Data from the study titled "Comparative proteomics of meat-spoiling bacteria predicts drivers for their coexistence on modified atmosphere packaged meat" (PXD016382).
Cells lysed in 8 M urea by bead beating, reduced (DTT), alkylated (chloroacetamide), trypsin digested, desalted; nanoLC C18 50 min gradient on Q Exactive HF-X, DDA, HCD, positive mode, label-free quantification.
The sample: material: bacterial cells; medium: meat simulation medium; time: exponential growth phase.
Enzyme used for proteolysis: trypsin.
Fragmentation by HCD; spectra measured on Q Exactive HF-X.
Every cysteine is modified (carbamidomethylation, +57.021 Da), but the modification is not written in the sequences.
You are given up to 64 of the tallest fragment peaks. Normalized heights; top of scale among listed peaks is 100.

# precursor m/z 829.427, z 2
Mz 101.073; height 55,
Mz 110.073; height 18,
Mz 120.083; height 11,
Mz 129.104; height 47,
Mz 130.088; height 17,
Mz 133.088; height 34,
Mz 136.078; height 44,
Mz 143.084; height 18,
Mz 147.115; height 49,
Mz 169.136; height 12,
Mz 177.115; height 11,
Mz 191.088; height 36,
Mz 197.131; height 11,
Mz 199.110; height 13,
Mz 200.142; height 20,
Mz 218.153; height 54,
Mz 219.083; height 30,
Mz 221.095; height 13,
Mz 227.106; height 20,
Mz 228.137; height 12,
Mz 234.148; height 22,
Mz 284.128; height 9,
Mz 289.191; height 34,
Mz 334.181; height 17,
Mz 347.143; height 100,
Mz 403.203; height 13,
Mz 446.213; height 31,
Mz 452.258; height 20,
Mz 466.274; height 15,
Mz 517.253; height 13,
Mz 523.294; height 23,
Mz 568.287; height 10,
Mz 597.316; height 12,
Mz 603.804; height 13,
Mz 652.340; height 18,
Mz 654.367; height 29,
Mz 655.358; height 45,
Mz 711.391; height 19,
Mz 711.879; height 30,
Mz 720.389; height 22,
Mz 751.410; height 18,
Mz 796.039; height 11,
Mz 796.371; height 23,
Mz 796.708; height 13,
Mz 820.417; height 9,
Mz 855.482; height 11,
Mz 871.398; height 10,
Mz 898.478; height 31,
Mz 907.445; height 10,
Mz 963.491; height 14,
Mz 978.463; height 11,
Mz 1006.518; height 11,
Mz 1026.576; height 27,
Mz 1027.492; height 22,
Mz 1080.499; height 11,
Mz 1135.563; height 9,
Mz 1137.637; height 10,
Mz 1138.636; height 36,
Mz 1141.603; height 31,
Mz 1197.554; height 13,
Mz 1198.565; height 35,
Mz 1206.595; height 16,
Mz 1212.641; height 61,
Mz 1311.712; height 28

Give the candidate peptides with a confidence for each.
SMQVADKFVEAYAAK (99%)

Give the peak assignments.
imm Q	101.073
imm F	120.083
y1-H2O	129.104
y1-NH3	130.088
imm Y	136.078
AA internal	143.084
y1	147.115
a2	191.088
y2-H2O	200.142
y2	218.153
b2	219.083
QV internal	228.137
y3	289.191
b3	347.143
b4	446.213
y4	452.258
b5	517.253
y5	523.294
b10²⁺	568.287
b11²⁺	603.804
y6	652.340
y13-H2O²⁺	711.391
y13-NH3²⁺	711.879
y13²⁺	720.389
y7	751.410
parent-H2O²⁺	820.417
y8	898.478
b8	907.445
b9	1006.518
y9	1026.576
b10	1135.563
y10	1141.603
b11	1206.595
y11	1212.641
y12	1311.712